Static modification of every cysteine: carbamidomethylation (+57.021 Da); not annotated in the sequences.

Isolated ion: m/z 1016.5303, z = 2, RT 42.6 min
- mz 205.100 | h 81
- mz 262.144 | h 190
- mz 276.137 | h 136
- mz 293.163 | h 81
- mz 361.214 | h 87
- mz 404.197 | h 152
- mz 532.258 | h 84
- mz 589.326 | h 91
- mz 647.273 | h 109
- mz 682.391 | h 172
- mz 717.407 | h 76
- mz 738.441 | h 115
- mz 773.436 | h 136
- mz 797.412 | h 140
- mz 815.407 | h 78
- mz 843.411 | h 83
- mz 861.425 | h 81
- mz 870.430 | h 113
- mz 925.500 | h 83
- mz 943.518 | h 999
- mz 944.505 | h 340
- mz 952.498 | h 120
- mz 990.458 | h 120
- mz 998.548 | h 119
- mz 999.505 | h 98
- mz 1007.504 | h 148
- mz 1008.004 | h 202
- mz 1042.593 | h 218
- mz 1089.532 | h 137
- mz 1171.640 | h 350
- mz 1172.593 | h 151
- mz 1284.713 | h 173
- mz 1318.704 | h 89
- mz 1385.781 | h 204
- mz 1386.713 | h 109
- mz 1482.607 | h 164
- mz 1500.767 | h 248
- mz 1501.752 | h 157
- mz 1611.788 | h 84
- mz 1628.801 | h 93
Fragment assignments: 262.144 = y2 +DK | 361.214 = y3 +V | 589.326 = y5 +DL | 717.407 = y6 +K | 943.518 = y8 +PE | 1042.593 = y9 +V | 1171.640 = y10 +E | 1284.713 = y11 +I | 1385.781 = y12 +T | 1500.767 = y13 +D | 205.100 = b2 +FG | 276.137 = b3 +A | 404.197 = b4 +Q | 532.258 = b5 +Q | 647.273 = b6 +D | 861.425 = b8 +TI | 990.458 = b9 +E | 1089.532 = b10 +V | 925.500 = y8-H2O | 1611.788 = y14-NH3 | 870.430 = y15-NH3++ | 843.411 = b8-H2O | 1007.504 = precursor-H2O++ | 1008.004 = precursor-NH3++
Ranking:
* FGAQQDTIEVPEKDLVDK (almost certain, 99%)
Mods: none
Error: +14.8 ppm
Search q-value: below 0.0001
Protein: DNA replication licensing factor MCM2 (MCM2, P49736)
Organism: Homo sapiens
Neutral mass: 2031.046 Da
Residues whose order the peaks leave open: F1-G2, P11-E12, D14-L15, D17-K18

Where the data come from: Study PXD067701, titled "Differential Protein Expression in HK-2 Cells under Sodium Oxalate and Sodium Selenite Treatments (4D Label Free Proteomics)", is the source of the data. This sample is of Homo sapiens origin. The sample: strain: HK-2; material: cells. The protease used was trypsin. Run on Q Exactive, fragmented with HCD.